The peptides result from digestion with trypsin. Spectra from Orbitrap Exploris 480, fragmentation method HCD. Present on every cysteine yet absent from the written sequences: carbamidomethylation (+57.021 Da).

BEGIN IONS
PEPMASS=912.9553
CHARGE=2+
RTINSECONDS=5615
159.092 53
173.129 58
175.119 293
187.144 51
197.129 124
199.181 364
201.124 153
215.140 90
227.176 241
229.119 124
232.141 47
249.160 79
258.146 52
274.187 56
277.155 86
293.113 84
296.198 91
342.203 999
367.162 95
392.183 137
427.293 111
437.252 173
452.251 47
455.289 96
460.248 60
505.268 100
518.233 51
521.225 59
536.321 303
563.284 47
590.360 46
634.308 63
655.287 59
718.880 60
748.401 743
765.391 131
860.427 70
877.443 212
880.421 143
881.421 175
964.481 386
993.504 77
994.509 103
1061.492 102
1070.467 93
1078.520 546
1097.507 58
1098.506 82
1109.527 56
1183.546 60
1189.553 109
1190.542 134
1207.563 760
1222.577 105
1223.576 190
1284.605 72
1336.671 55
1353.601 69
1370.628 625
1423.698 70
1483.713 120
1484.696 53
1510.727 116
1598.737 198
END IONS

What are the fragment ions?
175.119 → y1 +R
274.187 → y2 +V
437.252 → y3 +Y
536.321 → y4 +V
748.401 → y6 +PD
877.443 → y7 +E
964.481 → y8 +S
1078.520 → y9 +N
1207.563 → y10 +E
1370.628 → y11 +Y
1483.713 → y12 +L
1598.737 → y13 +D
227.176 → b2 +LL
342.203 → b3 +D
455.289 → b4 +L
1061.492 → y9-NH3
1189.553 → y10-H2O
1190.542 → y10-NH3
1353.601 → y11-NH3
199.181 → a2
427.293 → a4
201.124 → internal LD-CO
229.119 → internal LD
249.160 → internal LY-CO
277.155 → internal LY
293.113 → internal YE
392.183 → internal DLY
505.268 → internal LDLY
521.225 → internal DLYE

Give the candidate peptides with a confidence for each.
1. LLDLYENSEPDVYVR, probability 99%

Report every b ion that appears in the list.
b2, b3 and b4.

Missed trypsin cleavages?
None present.